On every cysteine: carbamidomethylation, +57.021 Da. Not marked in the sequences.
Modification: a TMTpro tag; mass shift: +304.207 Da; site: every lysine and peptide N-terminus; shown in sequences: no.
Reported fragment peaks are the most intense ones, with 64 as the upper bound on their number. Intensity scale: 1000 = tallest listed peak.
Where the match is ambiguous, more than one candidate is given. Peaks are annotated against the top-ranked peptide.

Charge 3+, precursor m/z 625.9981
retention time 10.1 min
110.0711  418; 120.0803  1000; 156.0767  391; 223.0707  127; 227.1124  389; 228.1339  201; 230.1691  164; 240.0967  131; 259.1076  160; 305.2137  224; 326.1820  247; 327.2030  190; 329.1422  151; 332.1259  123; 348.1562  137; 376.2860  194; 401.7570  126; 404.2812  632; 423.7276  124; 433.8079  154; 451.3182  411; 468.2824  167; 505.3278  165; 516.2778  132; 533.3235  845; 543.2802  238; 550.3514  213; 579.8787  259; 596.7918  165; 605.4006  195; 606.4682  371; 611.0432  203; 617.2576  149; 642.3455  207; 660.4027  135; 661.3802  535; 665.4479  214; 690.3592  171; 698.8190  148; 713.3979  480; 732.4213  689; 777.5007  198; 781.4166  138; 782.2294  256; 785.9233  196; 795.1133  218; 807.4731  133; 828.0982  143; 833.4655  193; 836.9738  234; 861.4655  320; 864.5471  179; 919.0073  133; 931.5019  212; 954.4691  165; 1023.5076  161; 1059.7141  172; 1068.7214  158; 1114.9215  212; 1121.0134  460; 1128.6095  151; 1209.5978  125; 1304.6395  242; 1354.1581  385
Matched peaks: 156.0767 = y1+; 227.1124 = y2+; 326.1820 = y3+; 781.4166 = y7+; 404.2812 = b1+; 533.3235 = b2+; 661.3802 = b3+; 732.4213 = b4+; 861.4655 = b5+; 376.2860 = a1+; 505.3278 = a2+; 833.4655 = a5+; 327.2030 = internal NLV; 329.1422 = internal EQA; 348.1562 = internal AEF; 110.0711 = immonium H; 120.0803 = immonium F; 305.2137 = tag ion
ID: VEQAEFSDLNLVAH
Est. probability: 0.99
Alternatives: none
Modifications: only the fixed ones
Monoisotopic mass: 1874.9699 Da
Mass error: +1.4 ppm
Share of listed intensity explained: 42%
Species: Homo sapiens
Peptide ends: one end was not made by the enzyme
Order taken from the database: F6-S7, D8-L11

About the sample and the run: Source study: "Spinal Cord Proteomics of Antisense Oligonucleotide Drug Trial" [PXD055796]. Sample: Homo sapiens. Recorded for this sample: run type: fraction series; material: spinal cord tissue; extract: high-pH reversed-phase peptide fraction; fraction: 57. Peptides were produced with trypsin as the protease. Acquired on Orbitrap Astral with HCD.